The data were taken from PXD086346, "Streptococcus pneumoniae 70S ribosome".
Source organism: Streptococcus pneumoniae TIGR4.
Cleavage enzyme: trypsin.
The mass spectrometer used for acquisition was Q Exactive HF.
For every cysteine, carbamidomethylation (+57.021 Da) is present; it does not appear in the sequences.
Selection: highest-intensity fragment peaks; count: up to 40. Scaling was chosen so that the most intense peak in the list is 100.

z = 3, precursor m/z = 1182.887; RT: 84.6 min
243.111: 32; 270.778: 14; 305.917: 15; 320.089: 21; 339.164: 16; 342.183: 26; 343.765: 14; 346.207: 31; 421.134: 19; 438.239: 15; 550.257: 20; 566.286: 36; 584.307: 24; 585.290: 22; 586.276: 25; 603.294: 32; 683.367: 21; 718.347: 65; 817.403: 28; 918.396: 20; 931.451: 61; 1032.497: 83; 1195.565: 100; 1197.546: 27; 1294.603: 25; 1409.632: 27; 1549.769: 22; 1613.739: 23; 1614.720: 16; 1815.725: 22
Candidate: EVINQVEEETGYNLLTTGM[Oxidation]DVYTNVDQEAQK [0.90]
Mods: oxidation on M19
Formula: C150H236N38O59S
Share of listed intensity explained: 71%
Protein's organism: Streptococcus pneumoniae
Residues the ladder does not order: E1-Q5, E7-T17, G18-M19, D26-E28, A29-K31
Labelled peaks:
243.111: NQ internal
320.089: GM[Oxidation]D internal
346.207: y3
438.239: b4-H2O
566.286: b5-H2O
584.307: b5
585.290: y5-H2O
586.276: y5-NH3
683.367: b6
718.347: y6
817.403: y7
931.451: y8
1032.497: y9
1195.565: y10
1294.603: y11
1409.632: y12
1613.739: y14